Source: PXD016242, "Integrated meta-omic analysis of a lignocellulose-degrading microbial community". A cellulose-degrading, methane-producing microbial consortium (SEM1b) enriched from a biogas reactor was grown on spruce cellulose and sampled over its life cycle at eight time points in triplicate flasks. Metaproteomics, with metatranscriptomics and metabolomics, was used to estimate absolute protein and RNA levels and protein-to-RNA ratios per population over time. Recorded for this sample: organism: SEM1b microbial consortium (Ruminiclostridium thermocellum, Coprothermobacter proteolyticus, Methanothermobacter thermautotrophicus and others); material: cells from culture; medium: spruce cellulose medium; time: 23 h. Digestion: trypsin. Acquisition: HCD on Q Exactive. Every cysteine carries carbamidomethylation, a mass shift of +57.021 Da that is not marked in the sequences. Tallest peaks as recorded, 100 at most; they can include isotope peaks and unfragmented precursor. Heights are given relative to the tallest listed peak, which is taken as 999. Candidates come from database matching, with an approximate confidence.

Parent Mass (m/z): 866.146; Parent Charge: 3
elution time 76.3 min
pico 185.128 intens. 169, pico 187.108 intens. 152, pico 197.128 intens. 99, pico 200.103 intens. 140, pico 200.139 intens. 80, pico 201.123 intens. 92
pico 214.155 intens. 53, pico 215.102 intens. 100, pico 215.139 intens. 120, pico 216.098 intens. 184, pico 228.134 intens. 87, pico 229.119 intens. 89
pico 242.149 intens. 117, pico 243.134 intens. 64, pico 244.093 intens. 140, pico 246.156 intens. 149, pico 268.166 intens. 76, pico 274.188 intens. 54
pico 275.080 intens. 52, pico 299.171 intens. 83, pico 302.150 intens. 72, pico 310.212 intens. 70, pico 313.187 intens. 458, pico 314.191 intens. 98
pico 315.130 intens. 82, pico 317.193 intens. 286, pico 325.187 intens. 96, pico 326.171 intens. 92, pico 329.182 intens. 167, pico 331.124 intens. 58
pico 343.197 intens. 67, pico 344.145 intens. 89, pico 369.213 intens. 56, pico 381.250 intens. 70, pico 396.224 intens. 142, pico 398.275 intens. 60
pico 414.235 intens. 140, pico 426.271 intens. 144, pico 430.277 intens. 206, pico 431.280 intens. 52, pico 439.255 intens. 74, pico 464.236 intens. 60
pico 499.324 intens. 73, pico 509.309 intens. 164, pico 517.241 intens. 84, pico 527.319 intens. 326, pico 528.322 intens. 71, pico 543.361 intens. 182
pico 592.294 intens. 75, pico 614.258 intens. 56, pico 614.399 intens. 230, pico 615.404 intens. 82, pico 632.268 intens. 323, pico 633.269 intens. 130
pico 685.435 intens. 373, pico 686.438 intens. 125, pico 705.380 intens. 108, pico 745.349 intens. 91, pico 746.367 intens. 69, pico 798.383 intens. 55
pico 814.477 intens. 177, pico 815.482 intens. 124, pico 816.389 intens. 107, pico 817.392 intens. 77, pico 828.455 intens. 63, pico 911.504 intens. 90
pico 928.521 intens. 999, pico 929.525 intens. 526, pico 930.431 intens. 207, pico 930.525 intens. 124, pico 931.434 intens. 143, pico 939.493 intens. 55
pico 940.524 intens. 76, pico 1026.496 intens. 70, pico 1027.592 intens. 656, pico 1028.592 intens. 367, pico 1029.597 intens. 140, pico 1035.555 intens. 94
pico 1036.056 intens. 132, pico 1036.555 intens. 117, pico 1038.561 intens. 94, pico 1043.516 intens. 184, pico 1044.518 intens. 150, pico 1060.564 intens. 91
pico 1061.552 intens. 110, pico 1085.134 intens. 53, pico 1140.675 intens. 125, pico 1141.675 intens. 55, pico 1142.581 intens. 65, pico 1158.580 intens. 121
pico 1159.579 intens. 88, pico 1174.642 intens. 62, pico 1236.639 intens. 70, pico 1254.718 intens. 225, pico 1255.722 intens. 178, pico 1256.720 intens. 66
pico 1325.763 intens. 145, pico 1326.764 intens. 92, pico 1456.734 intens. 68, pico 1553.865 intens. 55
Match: LAQLTPGFSGADLANLVNEAALLAAR (prob. 99%)
Modified residues: none
Formula: C115H190N32O36
Theoretical neutral mass: 2595.4021 Da
Intensity explained: 72%
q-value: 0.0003
Taxon: Coprothermobacter proteolyticus
Observed mass: 2595.416 Da
Order not fixed by the main ion series: L1-A2, P6-F8, S9-A11, A25-R26
Ions assigned:
b2: 185.13
LT-18 internal: 197.13
AQ internal: 200.10
NL-28 internal: 200.14
DL-28 internal: 201.12
QL-28 internal: 214.16
LT internal: 215.14
SGA internal: 216.10
NL internal: 228.13
DL internal: 229.12
QL internal: 242.15
NE internal: 244.09
y2: 246.16
LAN internal: 299.17
PGF internal: 302.15
b3: 313.19
b3 iso1: 314.19
NEA internal: 315.13
y3: 317.19
QLT-18 internal: 325.19
SGAD internal: 331.12
QLT internal: 343.20
LTPG internal: 369.21
a4: 398.28
AQLT internal: 414.24
b4: 426.27
y4: 430.28
y4 iso1: 431.28
a5: 499.32
b5-18: 509.31
PGFSGA internal: 517.24
b5: 527.32
b5 iso1: 528.32
y5: 543.36
y6: 614.40
y6 iso1: 615.40
y7: 685.44
y7 iso1: 686.44
y8: 814.48
y8 iso1: 815.48
b8: 828.46
y9: 928.52
y9 iso1: 929.53
y9 iso2: 930.53
y10: 1027.59
y10 iso1: 1028.59
y10 iso2: 1029.60
y21^2: 1035.56
y21^2 iso1: 1036.06
y21^2 iso2: 1036.56
y11: 1140.68
y11 iso1: 1141.68
b12: 1158.58
b12 iso1: 1159.58
y12: 1254.72
y12 iso1: 1255.72
y12 iso2: 1256.72
y13: 1325.76
y13 iso1: 1326.76
b15: 1456.73
y15: 1553.87